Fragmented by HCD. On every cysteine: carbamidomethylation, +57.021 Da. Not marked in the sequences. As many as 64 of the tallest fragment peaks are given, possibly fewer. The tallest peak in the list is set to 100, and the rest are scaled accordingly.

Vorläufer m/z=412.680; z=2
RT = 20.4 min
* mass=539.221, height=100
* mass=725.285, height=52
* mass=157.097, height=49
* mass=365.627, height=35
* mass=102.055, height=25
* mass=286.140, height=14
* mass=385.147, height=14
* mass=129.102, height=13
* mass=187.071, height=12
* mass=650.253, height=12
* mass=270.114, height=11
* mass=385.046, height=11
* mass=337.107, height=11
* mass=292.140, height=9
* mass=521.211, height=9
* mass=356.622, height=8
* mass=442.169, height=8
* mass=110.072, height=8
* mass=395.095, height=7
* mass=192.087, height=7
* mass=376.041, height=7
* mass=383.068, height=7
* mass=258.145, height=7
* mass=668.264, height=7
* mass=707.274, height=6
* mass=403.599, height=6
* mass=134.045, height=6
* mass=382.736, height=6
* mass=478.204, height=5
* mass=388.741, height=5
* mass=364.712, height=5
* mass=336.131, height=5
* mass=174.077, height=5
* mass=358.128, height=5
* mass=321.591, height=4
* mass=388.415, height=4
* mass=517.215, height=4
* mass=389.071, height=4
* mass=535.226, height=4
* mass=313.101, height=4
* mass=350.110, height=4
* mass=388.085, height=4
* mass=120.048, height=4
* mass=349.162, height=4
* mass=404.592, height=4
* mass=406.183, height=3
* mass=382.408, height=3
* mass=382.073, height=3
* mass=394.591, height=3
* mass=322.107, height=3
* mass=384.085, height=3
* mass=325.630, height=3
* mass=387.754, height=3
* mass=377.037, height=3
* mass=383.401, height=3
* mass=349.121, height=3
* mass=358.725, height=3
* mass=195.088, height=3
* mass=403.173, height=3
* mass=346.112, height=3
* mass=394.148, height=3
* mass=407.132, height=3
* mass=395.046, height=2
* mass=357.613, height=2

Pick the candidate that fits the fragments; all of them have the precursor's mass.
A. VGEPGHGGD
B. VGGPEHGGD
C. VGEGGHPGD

A

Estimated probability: 0.99
Fragment assignments: 539.221 y6 | 725.285 y8 | 157.097 b2 | 102.055 imm. E | 286.140 b3 | 385.147 y4 | 129.102 a2 | 187.071 GE internal | 650.253 y7-H2O | 270.114 y6^2+ | 292.140 PGH internal | 521.211 y6-H2O | 442.169 y5 | 110.072 imm. H | 258.145 a3 | 668.264 y7 | 707.274 y8-H2O | 134.045 y1 | 349.162 PGHG internal | 406.183 PGHGG internal | 325.630 y7-H2O^2+ | 195.088 GH internal